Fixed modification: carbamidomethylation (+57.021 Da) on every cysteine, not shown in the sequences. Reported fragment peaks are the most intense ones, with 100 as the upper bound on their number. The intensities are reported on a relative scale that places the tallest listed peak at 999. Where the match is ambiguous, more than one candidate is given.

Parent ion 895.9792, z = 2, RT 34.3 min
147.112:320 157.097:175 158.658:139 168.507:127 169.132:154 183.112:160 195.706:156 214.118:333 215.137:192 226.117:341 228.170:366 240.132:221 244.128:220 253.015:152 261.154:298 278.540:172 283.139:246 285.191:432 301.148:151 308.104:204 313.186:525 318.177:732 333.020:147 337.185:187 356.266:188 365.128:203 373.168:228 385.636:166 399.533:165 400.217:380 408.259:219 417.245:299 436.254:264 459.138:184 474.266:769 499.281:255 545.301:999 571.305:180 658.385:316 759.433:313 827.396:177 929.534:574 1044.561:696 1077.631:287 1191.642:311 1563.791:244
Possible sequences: {"VKGVDTFN(+0.98)GLTLAGVGNK": "confident"}
Elemental formula: C79H131N21O26
Explained intensity: 63%
Backbone bonds with an ion: 14 of 17
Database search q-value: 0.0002
Source protein: T9SS C-terminal target domain-containing protein (Fjoh_0983, A5FL97)
Residues: 187-204
Precursor neutral mass: 1789.944 Da
Matched peaks: 545.301 -> y6 | 474.266 -> y5 | 318.177 -> y3 | 1044.561 -> y11 | 929.534 -> y10 | 285.191 -> b3 | 400.217 -> y4-NH3 | 228.170 -> b2 | 214.118 -> int GVG | 147.112 -> y1 | 658.385 -> y7 | 759.433 -> y8 | 1191.642 -> y12 | 417.245 -> y4 | 261.154 -> y2 | 499.281 -> b5 | 1563.791 -> y16 | 373.168 -> int GVDT | 244.128 -> y2-NH3 | 215.137 -> int LT | 157.097 -> int GV | 301.148 -> y3-NH3

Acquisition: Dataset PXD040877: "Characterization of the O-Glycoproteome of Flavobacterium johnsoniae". The sample comes from Flavobacterium johnsoniae UW101. Recorded for this sample: strain: UW101; material: soluble fraction; extract: SDS-PAGE gel bands, trypsin digest. The digesting enzyme was trypsin. MS used: Orbitrap Fusion Lumos.